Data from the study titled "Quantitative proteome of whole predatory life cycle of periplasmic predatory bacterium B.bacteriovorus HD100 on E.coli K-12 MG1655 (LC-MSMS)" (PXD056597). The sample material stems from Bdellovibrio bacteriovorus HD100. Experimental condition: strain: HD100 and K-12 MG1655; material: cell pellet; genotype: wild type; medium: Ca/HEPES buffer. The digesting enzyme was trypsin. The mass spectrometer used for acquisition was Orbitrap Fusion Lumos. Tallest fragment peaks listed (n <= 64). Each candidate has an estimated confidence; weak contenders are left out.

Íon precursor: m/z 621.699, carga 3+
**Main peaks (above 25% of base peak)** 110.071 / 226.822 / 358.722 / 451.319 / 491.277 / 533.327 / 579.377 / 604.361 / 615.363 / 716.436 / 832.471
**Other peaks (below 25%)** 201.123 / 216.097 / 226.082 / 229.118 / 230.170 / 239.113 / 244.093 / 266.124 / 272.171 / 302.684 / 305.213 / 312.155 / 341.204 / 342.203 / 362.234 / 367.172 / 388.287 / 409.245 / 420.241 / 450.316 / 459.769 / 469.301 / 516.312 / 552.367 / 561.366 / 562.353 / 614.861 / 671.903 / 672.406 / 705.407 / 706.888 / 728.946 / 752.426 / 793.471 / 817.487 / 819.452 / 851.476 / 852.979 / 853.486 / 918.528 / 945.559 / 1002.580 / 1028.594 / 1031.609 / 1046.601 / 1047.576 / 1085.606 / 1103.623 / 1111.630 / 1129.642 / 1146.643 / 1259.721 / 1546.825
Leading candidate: (+304.21)-GEILDITTHQK(+304.21)
P(correct): 99%
Other possibilities: none found
Calculated mass: 1862.0759 Da
Share of listed intensity explained: 65%
Cleavages seen: 10 of 10
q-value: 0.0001
Observed mass: 1862.075 Da
Residues the ladder does not order: none
Matched peaks:
451.319: y1
579.377: y2
716.436: y3
358.722: y3++
817.487: y4
409.245: y4++
918.528: y5
459.769: y5++
1031.609: y6
516.312: y6++
1146.643: y7
1259.721: y8
362.234: b1
491.277: b2
604.361: b3
832.471: b5
945.559: b6
1046.601: b7
706.888: b10++
561.366: y2-H2O
562.353: y2-NH3
1028.594: b7-H2O
1129.642: b8-H2O
201.123: internal LD-CO
229.118: internal LD
239.113: internal TH
266.124: internal HQ
342.203: internal ILD
367.172: internal THQ
110.071: immonium H
305.213: tag ion